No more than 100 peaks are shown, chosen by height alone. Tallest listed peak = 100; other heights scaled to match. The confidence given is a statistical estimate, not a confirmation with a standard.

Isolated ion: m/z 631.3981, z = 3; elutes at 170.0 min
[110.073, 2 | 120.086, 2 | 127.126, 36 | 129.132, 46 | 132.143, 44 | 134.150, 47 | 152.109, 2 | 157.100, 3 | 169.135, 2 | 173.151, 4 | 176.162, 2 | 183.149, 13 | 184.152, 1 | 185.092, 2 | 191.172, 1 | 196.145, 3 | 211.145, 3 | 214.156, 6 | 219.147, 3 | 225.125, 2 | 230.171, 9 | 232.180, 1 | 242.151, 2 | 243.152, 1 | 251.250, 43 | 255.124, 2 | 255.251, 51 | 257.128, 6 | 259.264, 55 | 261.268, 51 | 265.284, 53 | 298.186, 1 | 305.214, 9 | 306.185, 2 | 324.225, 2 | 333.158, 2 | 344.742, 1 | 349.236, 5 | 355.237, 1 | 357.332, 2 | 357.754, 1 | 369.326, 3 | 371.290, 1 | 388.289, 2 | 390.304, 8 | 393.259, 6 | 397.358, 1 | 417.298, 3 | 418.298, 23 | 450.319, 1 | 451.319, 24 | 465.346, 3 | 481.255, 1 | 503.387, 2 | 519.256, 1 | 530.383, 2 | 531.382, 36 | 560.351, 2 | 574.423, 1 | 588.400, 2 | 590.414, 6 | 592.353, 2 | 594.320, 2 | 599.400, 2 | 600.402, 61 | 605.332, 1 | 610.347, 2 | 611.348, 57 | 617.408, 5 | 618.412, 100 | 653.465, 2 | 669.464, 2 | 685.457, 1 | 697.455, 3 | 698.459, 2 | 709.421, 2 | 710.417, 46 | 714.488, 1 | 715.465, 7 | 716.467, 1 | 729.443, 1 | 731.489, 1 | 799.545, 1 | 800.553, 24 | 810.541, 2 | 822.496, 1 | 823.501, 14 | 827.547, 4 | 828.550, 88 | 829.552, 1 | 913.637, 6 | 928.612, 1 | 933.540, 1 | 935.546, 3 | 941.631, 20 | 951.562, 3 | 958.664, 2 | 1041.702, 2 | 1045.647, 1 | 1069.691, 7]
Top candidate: [TMTpro]-LLSPLLQIVC[Carbamidomethyl]K[TMTpro]
Confidence in the match: 99%
Formula: C75[13C]14H156N16[15N]4O21S
Theoretical neutral mass: 1891.1826 Da
Cleavages seen: 10 of 10
Neutral mass: 1891.172 Da
Peaks accounted for: 127.126 [reporter], 129.132 [reporter], 132.143 [reporter], 134.150 [reporter], 183.149 [int. PL-CO], 184.152 [int. PL-CO 13C], 185.092 [int. SP], 211.145 [int. PL], 214.156 [int. LQ-CO], 242.151 [int. LQ], 305.214 [whole tag], 324.225 [int. PLL], 390.304 [a1], 418.298 [b1], 451.319 [y1], 503.387 [a2], 531.382 [b2], 590.414 [a3], 594.320 [y2-NH3], 600.402 [b3-H2O], 611.348 [y2], 618.412 [b3], 697.455 [b4-H2O], 698.459 [b4-H2O 13C], 710.417 [y3], 715.465 [b4], 716.467 [b4 13C], 729.443 [y10-NH3 2+], 800.553 [a5], 810.541 [b5-H2O], 823.501 [y4], 828.550 [b5], 829.552 [b5 13C], 913.637 [a6], 941.631 [b6], 951.562 [y5], 1041.702 [a7], 1069.691 [b7]

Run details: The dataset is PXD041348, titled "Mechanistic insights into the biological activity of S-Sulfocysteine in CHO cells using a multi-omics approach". Sampled organism(s): Cricetulus griseus. The protease here was trypsin. Instrument for these spectra: timsTOF Pro.